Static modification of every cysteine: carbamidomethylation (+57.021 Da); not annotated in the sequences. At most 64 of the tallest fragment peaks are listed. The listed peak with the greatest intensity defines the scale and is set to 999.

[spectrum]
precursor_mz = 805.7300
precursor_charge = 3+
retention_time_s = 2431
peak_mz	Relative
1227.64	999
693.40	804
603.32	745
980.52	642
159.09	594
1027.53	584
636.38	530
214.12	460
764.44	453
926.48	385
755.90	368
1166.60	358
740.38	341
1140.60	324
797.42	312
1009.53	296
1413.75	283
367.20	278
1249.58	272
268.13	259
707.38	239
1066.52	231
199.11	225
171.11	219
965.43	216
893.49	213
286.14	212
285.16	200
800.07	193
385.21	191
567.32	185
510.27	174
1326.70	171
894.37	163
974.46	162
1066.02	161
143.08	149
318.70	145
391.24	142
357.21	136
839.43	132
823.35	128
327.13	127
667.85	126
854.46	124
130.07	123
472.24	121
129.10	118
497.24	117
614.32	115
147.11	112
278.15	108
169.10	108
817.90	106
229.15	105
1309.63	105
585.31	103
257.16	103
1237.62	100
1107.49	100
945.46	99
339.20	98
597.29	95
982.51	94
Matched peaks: 693.40 (y7); 980.52 (y10); 159.09 (imm(W)); 636.38 (y6); 214.12 (b3); 764.44 (y8); 1166.60 (y11); 1249.58 (b16); 1066.52 (y23^2+i); 893.49 (y9); 285.16 (b4); 510.27 (b7); 974.46 (b13-H2O); 1066.02 (y23^2); 143.08 (b2); 318.70 (y6^2); 327.13 (int(PGGD)); 497.24 (int(PGASPS)); 817.90 (y17^2); 229.15 (y2); 257.16 (a4); 1237.62 (y12); 1107.49 (b14); 597.29 (b8)
What it could be: {"AAAAPGASPSPGGDAAWSEAGPGPRPL": "99%"}
Bond coverage: 15 of 26; Protein: DNA mismatch repair protein Msh6 (MSH6, P52701); Observed mass: 2414.168 Da

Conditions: Sample: Homo sapiens. The fragments were produced by HCD.